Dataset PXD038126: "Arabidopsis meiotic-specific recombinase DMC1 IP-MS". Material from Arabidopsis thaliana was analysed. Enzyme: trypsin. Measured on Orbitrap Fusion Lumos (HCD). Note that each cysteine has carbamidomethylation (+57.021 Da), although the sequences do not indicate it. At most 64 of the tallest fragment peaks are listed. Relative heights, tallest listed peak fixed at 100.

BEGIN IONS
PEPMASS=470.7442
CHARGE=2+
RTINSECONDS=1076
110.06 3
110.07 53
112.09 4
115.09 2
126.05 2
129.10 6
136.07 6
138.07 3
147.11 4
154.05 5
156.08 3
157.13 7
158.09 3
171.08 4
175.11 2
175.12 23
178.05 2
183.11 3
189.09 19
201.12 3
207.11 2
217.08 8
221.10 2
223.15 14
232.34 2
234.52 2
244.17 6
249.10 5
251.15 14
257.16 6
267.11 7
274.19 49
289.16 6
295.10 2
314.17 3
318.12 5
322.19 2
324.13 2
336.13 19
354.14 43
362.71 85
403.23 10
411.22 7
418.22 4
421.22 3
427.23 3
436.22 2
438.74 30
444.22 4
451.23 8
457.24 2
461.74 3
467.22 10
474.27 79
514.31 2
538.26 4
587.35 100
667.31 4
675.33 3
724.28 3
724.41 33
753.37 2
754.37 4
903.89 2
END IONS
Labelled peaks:
y1 +R	175.12
y2 +V	274.19
y3 +E	403.23
y4 +A	474.27
y5 +L	587.35
y6 +H	724.41
y6^2+	362.71
y7^2+ +E	427.23
b2 +SE	217.08
b3 +H	354.14
b4 +L	467.22
b5 +A	538.26
b6 +E	667.31
y1-NH3	158.09
y2-NH3	257.16
y4-NH3	457.24
y7-H2O^2+	418.22
b3-H2O	336.13
a2	189.09
precursor-H2O^2+	461.74
internal-HL-CO	223.15
internal-EH-H2O	249.10
internal-HL	251.15
internal-EH	267.11
internal-LAE	314.17
internal-HLA	322.19
internal-EHLA	451.23
Imm-H	110.07
Imm-R-NH3	112.09
Putative peptide: SEHLAEVR (near certain)
Modified residues: none; Calculated monoisotopic mass: 939.4774 Da; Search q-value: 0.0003